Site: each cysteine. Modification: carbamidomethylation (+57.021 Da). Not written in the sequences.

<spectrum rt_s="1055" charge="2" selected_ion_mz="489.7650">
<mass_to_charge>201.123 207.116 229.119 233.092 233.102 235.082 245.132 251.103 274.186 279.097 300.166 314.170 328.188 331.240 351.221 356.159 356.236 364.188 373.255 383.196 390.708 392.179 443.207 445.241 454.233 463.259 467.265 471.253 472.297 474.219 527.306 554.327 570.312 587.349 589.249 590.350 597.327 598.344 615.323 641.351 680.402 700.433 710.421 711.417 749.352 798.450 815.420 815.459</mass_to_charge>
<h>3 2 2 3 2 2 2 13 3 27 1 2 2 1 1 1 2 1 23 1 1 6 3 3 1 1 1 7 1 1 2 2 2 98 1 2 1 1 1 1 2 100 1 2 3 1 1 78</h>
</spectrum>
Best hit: YDLVDVVR
How sure: 0.99
Alternatives: none in contention
Modified residues: none
Elemental formula: C44H71N11O14
Error: -2.8 ppm
Bond coverage: 5 of 7
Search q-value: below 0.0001
Species: Akkermansia muciniphila
Measured neutral mass: 977.515 Da
Order not shown by the fragments: V4-D5, V7-R8
Assigned peaks:
700.433 → y6
587.349 → y5
815.459 → y7
279.097 → b2
373.255 → y3
251.103 → a2
471.253 → y4-NH3
392.179 → b3
201.123 → internal DL-CO
274.186 → y2
314.170 → internal VDV
328.188 → internal DLV
229.119 → internal DL
364.188 → a3

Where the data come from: The specimen is from Akkermansia muciniphila ATCC BAA-835. Sample details: strain: ATCC BAA-835; treatment: monoculture; medium: BHI base medium; material: cell pellet; time: 24 h. The digestion used trypsin. Run on timsTOF Pro.